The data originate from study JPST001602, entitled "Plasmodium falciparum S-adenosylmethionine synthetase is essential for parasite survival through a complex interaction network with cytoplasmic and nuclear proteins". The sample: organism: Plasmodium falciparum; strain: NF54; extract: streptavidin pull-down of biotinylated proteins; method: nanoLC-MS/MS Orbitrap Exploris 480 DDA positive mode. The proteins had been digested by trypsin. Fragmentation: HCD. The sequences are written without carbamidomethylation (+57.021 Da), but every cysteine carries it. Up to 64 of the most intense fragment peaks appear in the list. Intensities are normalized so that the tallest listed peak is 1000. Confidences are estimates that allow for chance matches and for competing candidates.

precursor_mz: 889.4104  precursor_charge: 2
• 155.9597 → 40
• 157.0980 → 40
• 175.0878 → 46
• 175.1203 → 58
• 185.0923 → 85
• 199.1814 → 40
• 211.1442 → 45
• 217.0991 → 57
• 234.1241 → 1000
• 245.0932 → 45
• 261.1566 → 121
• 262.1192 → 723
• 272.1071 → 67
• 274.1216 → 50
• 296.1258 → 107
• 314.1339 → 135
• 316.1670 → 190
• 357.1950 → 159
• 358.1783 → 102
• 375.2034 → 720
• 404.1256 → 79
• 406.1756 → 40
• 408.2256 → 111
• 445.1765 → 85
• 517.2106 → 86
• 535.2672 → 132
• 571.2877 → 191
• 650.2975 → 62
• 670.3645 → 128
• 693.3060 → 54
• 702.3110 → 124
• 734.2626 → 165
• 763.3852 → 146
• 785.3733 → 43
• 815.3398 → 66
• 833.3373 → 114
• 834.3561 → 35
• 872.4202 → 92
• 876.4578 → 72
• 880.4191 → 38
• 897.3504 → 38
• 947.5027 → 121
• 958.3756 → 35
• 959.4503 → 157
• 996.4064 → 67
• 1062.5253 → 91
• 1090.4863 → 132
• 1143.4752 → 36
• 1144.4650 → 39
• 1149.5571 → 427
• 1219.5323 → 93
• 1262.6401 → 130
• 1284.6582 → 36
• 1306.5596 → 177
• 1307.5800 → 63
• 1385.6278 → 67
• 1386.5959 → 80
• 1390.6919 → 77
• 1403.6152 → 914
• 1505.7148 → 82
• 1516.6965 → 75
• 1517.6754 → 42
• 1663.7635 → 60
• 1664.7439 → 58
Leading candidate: NFLPSEMSSDVYFNK
P(correct): 0.99
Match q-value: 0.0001
Stretches of unproven order: S9-D10, N14-K15
Assignments: [(157.0980, "int. PS-CO"), (185.0923, "int. PS"), (211.1442, "int. LP"), (234.1241, "a2"), (245.0932, "b2-NH3"), (261.1566, "y2"), (262.1192, "b2"), (296.1258, "int. PSE-H2O"), (314.1339, "int. PSE"), (357.1950, "b3-H2O"), (358.1783, "b3-NH3"), (375.2034, "b3"), (408.2256, "y3"), (445.1765, "int. PSEM"), (571.2877, "y4"), (670.3645, "y5"), (693.3060, "y12-H2O^2+"), (702.3110, "y12^2+"), (872.4202, "y7"), (959.4503, "y8"), (1090.4863, "y9"), (1219.5323, "y10"), (1306.5596, "y11"), (1386.5959, "y12-NH3"), (1403.6152, "y12"), (1516.6965, "y13"), (1517.6754, "b13"), (1663.7635, "y14")]